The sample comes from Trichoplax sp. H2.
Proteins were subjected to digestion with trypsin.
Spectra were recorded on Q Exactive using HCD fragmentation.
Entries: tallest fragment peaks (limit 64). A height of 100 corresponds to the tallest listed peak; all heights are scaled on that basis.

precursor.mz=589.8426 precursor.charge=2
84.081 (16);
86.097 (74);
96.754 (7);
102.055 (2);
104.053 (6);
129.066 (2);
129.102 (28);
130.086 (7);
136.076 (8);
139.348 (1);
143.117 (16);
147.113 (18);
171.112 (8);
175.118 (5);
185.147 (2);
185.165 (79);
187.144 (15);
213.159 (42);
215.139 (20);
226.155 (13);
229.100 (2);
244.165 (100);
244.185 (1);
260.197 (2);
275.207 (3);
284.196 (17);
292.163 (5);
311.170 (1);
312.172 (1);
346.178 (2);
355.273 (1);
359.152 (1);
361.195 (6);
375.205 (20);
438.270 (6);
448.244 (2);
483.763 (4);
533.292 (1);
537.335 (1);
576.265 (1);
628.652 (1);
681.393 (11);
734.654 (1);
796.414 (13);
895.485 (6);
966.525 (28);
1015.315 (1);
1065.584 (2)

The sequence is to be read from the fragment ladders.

Precursor record: m/z 589.8426 | charge 2+ | neutral mass 1177.671 Da.

For the y series, read from the C-terminus and start from water plus a proton (19.018):
y1 147.113: +128.095 = K
y2 275.207: +128.094 = K
y3 438.270: +163.063 = Y
y4 537.335: +99.065 = V
y6 681.393: +144.058 = a mass that would fit G + S
y7 796.414: +115.021 = D
y8 895.485: +99.071 = V
y9 966.525: +71.040 = A
y10 1065.584: +99.059 = V
MH+ - last y ion: 113.09 = L/I

Take a proton (1.007) as the start and read the b series from the N-terminus:
b2 213.159: +212.152 = a mass that would fit L/I + V
b3 284.196: +71.037 = A

So far the sequence reads LVAVD(144.058 Da)VYKK, with masses in place of the unread parts. Each L may be isoleucine.

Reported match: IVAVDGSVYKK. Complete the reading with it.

- GS: calculated 144.053, observed 144.058
The peptide's calculated mass is 1177.671 Da.

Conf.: 0.99
Fragment ions:
y1 147.113
y2 275.207
y3 438.270
y4 537.335
y6 681.393
y7 796.414
y8 895.485
y8^2 448.244
y9 966.525
y9^2 483.763
y10 1065.584
y10^2 533.292
b2 213.159
b3 284.196
y1-H2O 129.102
y1-NH3 130.086
a2 185.165
internal VA-CO 143.117
internal VA 171.112
internal YK 292.163
immonium K-NH3 84.081
immonium L/I 86.097
immonium Y 136.076